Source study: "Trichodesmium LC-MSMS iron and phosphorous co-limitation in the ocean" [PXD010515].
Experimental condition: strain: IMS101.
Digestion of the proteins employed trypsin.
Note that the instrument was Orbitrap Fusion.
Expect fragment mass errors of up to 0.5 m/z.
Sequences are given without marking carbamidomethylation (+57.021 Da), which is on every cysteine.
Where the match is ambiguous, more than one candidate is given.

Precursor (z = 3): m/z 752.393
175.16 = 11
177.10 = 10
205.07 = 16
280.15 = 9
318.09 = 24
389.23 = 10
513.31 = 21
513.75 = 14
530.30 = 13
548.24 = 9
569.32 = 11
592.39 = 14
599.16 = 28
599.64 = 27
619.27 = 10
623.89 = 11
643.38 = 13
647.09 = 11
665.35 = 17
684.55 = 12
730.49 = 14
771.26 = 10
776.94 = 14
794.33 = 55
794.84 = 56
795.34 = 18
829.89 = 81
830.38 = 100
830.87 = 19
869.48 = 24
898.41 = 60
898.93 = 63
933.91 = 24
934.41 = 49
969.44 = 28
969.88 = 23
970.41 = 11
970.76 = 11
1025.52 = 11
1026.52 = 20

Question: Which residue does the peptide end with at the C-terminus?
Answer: R (arginine).

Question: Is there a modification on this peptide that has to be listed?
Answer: None to report.

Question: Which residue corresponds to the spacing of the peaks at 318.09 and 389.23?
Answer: A difference of 71.14 is observed; it matches alanine (A), residue mass 71.04.

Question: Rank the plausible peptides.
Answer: GFLAAHAGNYIDRPEIGAVAGR - confident

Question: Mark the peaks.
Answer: 830.38 -> y16(2+); 898.93 -> y17(2+); 794.84 -> y15(2+); 934.41 -> y18(2+); 969.44 -> y19(2+); 599.64 -> y17(3+); 869.48 -> y9; 318.09 -> b3; 513.31 -> y6-NH3 or y10(2+); 1026.52 -> y20(2+); 205.07 -> b2; 643.38 -> y7; 530.30 -> y6; 1025.52 -> y10; 175.16 -> y1; 569.32 -> a6; 177.10 -> a2; 389.23 -> b4

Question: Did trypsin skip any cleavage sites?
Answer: Zero missed sites.

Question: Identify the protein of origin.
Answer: Glycosyl transferase, family 2 (Tery_1097, Q116W2), residues 100 to 121.

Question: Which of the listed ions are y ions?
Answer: y1, y6, y7, y9, y10, y15, y16, y17, y18, y19 and y20.

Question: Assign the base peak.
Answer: The m/z 830.38 peak is y16(2+), meaning the last 16 residues (AGNYIDRPEIGAVAGR), charge 2+.